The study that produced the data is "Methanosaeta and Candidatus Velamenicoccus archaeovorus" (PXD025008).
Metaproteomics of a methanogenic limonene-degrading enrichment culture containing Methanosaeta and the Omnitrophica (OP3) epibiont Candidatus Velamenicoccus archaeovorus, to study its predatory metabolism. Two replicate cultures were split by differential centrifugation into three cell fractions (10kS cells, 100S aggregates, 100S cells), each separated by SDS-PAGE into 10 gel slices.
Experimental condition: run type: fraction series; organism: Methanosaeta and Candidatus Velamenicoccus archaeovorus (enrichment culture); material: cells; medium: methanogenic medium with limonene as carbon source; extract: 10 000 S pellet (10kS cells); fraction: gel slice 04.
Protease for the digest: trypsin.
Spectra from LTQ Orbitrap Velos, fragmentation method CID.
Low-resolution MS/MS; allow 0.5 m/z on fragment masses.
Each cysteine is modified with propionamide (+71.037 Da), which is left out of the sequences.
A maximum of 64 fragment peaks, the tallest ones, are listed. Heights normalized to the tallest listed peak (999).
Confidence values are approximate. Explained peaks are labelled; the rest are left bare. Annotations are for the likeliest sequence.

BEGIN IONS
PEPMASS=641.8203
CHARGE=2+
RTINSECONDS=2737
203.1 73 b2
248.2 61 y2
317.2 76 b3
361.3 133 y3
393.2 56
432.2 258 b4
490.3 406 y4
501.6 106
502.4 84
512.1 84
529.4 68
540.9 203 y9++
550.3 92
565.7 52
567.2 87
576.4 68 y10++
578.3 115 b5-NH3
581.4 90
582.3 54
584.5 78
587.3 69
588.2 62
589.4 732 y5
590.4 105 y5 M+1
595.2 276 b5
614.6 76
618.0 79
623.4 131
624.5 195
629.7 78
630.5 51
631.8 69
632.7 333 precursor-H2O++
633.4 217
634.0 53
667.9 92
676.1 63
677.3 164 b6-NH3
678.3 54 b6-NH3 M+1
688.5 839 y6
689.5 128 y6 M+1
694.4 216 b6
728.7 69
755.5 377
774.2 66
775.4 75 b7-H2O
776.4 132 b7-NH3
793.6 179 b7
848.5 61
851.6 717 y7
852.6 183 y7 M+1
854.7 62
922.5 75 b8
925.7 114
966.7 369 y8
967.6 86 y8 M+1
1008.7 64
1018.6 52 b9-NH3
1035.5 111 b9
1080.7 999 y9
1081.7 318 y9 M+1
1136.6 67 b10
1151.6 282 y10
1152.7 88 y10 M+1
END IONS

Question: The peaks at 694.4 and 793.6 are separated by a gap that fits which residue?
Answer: The match is valine (V): gap 99.2, residue mass 99.1.

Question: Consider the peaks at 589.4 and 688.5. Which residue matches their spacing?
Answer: With a residue mass of 99.1, valine (V) matches the gap of 99.1.

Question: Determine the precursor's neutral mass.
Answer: The expression (m/z − 1.00728) × 2 evaluates to 1281.626 Da.

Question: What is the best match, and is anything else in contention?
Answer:
- MANDYVVELTK, probability 0.99

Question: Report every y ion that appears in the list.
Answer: y2, y3, y4, y5, y6, y7, y8, y9 and y10.

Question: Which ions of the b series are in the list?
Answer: b2, b3, b4, b5, b6, b7, b8, b9 and b10.

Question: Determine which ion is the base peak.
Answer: For m/z 1080.7, the assignment is y9: the last 9 residues (NDYVVELTK), charge 1+.